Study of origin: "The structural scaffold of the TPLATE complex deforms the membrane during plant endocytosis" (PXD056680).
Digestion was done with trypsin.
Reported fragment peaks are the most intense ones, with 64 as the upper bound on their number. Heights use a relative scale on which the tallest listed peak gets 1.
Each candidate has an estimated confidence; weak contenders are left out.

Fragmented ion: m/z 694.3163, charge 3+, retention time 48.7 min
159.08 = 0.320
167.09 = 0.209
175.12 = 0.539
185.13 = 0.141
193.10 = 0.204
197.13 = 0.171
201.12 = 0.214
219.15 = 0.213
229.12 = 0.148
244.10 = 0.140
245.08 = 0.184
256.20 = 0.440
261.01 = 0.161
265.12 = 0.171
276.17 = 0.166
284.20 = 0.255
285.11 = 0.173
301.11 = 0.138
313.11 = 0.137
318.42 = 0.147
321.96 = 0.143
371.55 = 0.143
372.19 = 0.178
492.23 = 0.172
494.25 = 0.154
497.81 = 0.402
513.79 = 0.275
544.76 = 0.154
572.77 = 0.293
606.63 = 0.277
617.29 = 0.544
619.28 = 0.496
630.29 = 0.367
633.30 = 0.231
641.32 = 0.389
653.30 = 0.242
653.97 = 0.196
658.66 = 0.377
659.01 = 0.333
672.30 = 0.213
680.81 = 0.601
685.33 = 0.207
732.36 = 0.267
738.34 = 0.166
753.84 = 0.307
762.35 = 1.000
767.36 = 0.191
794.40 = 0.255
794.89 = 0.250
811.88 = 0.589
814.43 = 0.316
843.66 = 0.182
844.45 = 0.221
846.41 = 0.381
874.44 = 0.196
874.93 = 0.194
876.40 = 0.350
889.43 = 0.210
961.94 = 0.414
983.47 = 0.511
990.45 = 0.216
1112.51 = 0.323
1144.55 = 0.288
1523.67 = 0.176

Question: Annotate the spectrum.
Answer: 175.12 y1; 619.28 y5; 732.36 y6; 846.41 y7; 983.47 y8; 492.23 y8^2; 1112.51 y9; 630.29 y10^2; 680.81 y11^2; 1523.67 y12; 762.35 y12^2; 811.88 y13^2; 876.40 y14^2; 961.94 y16^2; 159.08 b2; 672.30 y11-NH3^2; 753.84 y12-NH3^2; 313.11 b4-NH3; 201.12 int LS; 229.12 int EV; 265.12 int YT; 301.11 int GNE

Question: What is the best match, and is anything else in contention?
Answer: ASGNEVYTFEHNLSNNER
Estimated probability: 99%

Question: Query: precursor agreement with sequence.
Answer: The m/z should be 694.3155 in theory, so the error is +1.2 ppm.